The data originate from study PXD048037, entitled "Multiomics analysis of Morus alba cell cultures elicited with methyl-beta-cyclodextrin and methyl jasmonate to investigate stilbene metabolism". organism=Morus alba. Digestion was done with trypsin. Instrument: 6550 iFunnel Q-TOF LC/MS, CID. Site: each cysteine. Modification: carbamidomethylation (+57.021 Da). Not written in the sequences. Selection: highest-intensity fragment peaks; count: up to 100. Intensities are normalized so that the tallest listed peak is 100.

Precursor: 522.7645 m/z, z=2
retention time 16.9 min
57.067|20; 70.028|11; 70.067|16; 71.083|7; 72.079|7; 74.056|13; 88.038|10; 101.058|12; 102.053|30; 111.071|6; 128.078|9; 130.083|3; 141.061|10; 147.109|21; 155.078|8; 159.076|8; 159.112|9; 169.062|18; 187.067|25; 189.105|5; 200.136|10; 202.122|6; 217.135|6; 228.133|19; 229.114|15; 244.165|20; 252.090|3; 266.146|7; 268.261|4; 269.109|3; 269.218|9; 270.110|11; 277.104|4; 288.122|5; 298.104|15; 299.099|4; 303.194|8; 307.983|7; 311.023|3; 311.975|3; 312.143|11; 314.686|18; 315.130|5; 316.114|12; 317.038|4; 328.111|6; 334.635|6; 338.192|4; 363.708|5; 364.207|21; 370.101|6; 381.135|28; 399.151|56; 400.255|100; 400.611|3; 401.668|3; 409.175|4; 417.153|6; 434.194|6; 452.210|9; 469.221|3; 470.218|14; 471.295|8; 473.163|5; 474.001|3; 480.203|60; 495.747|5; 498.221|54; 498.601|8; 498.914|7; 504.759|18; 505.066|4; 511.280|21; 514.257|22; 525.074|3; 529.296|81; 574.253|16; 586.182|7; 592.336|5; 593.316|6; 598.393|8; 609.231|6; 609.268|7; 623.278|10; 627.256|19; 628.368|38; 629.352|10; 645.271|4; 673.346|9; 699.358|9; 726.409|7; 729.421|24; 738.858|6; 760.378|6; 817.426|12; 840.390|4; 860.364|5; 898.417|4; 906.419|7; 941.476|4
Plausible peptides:
1) EGETVEPGVK [secure, 99%]
Elemental formula: C44H73N11O18; Precursor mass error: +0.9 ppm; Backbone bonds with an ion: 5 of 9
Fragment matches: 70.067 imm(P), 72.079 imm(V), 159.076 a2, 169.062 b2-H2O, 288.122 a3, 298.104 b3-H2O, 314.686 y6²⁺, 316.114 b3, 399.151 b4-H2O, 400.255 y4, 498.221 b5-H2O, 511.280 y5-H2O, 514.257 prec-NH3²⁺, 529.296 y5, 627.256 b6-H2O, 628.368 y6, 645.271 b6, 729.421 y7, 898.417 b9